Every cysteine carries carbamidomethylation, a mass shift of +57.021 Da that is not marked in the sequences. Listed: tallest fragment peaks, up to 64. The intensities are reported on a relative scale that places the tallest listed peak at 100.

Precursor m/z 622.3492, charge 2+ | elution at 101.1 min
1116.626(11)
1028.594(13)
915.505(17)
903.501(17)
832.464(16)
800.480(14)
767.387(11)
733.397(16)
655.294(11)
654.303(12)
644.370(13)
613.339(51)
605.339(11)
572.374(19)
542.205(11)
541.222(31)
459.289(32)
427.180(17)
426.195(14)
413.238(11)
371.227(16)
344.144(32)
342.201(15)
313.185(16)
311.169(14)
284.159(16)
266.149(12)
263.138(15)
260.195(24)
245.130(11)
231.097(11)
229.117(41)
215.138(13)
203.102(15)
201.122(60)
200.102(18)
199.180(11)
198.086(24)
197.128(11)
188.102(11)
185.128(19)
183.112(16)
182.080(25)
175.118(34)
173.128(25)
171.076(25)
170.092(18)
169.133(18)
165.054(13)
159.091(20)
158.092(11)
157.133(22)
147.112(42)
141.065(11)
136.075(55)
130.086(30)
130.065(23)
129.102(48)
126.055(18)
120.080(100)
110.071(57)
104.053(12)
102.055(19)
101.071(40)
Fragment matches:
m/z 101.071: a1
m/z 129.102: y1-H2O
m/z 130.086: y1-NH3
m/z 147.112: y1
m/z 188.102: a2
m/z 198.086: b2-H2O
m/z 260.195: y2
m/z 311.169: b3-H2O
m/z 313.185: int. LAQ
m/z 342.201: int. DLL
m/z 344.144: int. LDD
m/z 371.227: y3-NH3
m/z 413.238: int. DLLA
m/z 426.195: b4-H2O
m/z 427.180: b4-NH3
m/z 459.289: y4
m/z 541.222: b5-H2O
m/z 542.205: b5-NH3
m/z 572.374: y5
m/z 613.339: prec-H2O++
m/z 654.303: b6-H2O
m/z 655.294: b6-NH3
m/z 767.387: b7-H2O
m/z 800.480: y7
m/z 915.505: y8
m/z 1028.594: y9
Proposed peptide: QSLDDLLAQLK, probability 99%
Mods: none
Precursor error: +1.5 ppm
Share of listed intensity explained: 40%
Bond coverage: 7 of 10
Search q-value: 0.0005
Organism: Brugia malayi
Order not fixed by the main ion series: Q1-S2, D5-L6, A8-Q9

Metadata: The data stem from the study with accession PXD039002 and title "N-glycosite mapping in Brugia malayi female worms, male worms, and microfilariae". The sample was obtained from Brugia malayi. Conditions of this sample: material: microfilariae; time: microfilariae; treatment: PNGase F deglycosylation in 18O water; extract: total tryptic peptides (no enrichment). Digest: trypsin. Spectra from Q Exactive, fragmentation method HCD.